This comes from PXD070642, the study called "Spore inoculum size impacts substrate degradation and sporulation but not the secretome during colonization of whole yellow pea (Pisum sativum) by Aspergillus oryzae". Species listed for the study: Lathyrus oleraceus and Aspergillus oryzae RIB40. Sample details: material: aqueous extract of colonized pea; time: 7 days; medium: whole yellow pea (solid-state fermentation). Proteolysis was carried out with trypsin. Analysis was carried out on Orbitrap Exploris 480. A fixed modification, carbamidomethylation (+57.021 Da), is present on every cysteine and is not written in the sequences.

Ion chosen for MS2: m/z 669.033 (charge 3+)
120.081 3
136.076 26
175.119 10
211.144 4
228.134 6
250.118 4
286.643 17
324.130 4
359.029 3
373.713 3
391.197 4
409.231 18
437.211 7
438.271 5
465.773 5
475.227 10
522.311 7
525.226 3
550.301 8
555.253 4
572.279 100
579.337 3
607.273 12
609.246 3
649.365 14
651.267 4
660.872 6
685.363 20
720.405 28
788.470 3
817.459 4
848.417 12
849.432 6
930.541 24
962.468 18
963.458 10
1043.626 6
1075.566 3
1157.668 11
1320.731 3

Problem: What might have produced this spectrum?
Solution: GEHLLVAPLINYLPGGADR (confidence 0.99)

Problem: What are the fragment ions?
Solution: y(1) (175.12), y(5) (475.23), y(6) (572.28), y(6)++ (286.64), y(7) (685.36), y(8) (848.42), y(9) (962.47), y(10) (1075.57), b(3) (324.13), b(4) (437.21), b(5) (550.30), b(6) (649.37), b(7) (720.41), b(8) (817.46), b(8)++ (409.23), b(9) (930.54), b(9)++ (465.77), b(10) (1043.63), b(10)++ (522.31), b(11) (1157.67), b(11)++ (579.34), b(12) (1320.73), b(12)++ (660.87), y(6)-NH3 (555.25), internal PL (211.14), internal IN (228.13), internal INY (391.20), internal PLIN (438.27), immonium Y (136.08)

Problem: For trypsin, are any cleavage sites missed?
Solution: Zero missed sites.

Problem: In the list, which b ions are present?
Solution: b3, b4, b5, b6, b7, b8, b9, b10, b11 and b12.

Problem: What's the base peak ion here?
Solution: The ion at m/z 572.279 is y(6), corresponding to the last 6 residues (PGGADR), charge 1+.